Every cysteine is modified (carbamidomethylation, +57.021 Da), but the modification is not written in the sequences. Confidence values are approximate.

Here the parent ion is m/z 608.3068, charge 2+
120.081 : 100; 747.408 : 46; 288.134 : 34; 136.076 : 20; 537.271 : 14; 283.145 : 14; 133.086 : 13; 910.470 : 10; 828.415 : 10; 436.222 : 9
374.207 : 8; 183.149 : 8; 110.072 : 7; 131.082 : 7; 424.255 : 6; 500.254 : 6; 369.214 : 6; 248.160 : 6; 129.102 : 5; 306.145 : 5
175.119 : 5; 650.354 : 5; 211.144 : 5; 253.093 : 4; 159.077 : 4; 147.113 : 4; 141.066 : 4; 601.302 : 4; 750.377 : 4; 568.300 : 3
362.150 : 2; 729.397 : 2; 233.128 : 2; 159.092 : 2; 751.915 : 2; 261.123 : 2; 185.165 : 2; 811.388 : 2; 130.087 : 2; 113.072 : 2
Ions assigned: 120.08 (Imm-F), 747.41 (y(7)+), 288.13 (b(3)-H2O+), 136.08 (Imm-Y), 537.27 (y(5)+), 910.47 (y(8)+), 436.22 (y(4)+), 374.21 (y(7)++), 183.15 (internal-PL-CO), 131.08 (a(2)+), 500.25 (internal-PLTGM), 369.21 (internal-PLTG), 248.16 (y(2)+), 129.10 (y(1)-H2O+), 306.15 (b(3)+), 650.35 (y(6)+), 211.14 (internal-PL), 159.08 (b(2)+), 147.11 (y(1)+), 141.07 (b(2)-H2O+), 601.30 (internal-PLTGMT), 729.40 (y(7)-H2O+), 233.13 (internal-YP-CO), 261.12 (internal-YP), 130.09 (y(1)-NH3+)
Assignment: GTFYPLTGMTK, high, 99%
Modifications: none
Theoretical neutral mass: 1214.6005 Da
Precursor error: -1.2 ppm
Matched intensity: 80%
Backbone bonds with an ion: 8 of 10

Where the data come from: organism=Macrostomum lignano. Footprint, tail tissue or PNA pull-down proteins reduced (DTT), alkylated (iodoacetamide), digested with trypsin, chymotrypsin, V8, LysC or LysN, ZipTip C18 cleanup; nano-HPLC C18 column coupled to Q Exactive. Experimental condition: strain: DV1; material: tail tissue; extract: deglycosylated. The protease used was trypsin. The peptide ions were fragmented by HCD; the mass spectrometer was Q Exactive.